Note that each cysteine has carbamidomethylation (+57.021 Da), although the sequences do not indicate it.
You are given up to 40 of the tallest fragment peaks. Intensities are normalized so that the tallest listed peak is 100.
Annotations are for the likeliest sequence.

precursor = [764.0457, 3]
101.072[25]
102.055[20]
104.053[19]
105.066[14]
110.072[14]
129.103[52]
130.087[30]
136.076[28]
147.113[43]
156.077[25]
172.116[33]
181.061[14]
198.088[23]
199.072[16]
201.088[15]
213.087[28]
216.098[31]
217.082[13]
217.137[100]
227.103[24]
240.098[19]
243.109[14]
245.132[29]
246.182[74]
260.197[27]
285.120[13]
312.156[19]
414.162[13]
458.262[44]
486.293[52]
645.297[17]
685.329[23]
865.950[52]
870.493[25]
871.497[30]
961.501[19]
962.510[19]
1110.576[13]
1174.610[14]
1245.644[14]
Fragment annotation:
| m/z | ion |
|---|---|
| 147.113 | y1 +K |
| 246.182 | y2 +V |
| 458.262 | y4 +PD |
| 865.950 | y14++ |
| 217.082 | b2 +ES |
| 129.103 | y1-H2O |
| 130.087 | y1-NH3 |
| 199.072 | b2-H2O |
| 414.162 | b4-H2O |
| 102.055 | a1 |
| 312.156 | PDV internal |
| 101.072 | immonium Q |
| 136.076 | immonium Y |
Candidate sequences:
1. ESSQQPEVRLCQLNYPDVK [90%]
Calculated mass: 2289.1059 Da
Precursor error: +4.1 ppm
Matched intensity: 39%
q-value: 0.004
Source protein: NAD-capped RNA hydrolase NUDT12 (Nudt12, Q9DCN1)
Organism: Mus musculus
Measured neutral mass: 2289.115 Da
Residues whose order the peaks leave open: E1-S2, S3-Q5, P6-Y15, P16-D17

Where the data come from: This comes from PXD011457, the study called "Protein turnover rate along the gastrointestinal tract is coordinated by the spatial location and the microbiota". The material is from Mus musculus. Experimental condition: fraction: SAX fraction pH 11. Proteolytic enzyme: trypsin. Fragmentation = HCD.